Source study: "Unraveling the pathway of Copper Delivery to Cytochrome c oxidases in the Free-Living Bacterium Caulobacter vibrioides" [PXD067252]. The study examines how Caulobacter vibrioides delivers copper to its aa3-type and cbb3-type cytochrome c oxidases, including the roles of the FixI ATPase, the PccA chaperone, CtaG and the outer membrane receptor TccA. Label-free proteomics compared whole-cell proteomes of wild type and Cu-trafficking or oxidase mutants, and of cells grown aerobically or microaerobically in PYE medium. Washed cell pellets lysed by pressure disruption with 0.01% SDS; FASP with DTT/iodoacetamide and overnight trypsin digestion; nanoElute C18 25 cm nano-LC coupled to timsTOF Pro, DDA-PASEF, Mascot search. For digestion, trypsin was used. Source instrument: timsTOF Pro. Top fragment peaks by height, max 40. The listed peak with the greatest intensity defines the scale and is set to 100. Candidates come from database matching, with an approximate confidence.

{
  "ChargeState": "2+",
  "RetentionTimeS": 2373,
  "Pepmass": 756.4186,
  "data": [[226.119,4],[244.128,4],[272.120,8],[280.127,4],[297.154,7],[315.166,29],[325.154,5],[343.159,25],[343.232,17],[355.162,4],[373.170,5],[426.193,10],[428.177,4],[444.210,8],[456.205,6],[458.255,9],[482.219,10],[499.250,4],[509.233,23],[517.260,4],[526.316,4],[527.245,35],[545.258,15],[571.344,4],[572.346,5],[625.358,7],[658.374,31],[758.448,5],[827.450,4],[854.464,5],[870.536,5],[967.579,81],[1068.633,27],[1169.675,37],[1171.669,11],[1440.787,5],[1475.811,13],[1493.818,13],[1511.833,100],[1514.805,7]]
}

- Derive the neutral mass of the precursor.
  It comes to 1510.823 Da, via (m/z − 1.00728) × 2.

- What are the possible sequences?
  AN(deam)GVTTPLVSIDPVK
How sure: probable
Lower-ranked matches: none in contention

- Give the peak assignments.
  prec 1511.833
y9 967.579
y11 1169.675
b6-H2O 527.245
y6 658.374
a4 315.166
y10 1068.633
b4 343.159
y3 343.232
b6 545.258
b5-H2O 426.193
y4 458.255
b5 444.210
internal PLVSID 625.358
internal N(deam)GVT 373.170
y8 870.536
y14 1440.787
b4-H2O 325.154
b9 854.464
y5 571.344
a6 517.260
y10-NH3 2+ 526.316

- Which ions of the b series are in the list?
  b4, b5, b6 and b9.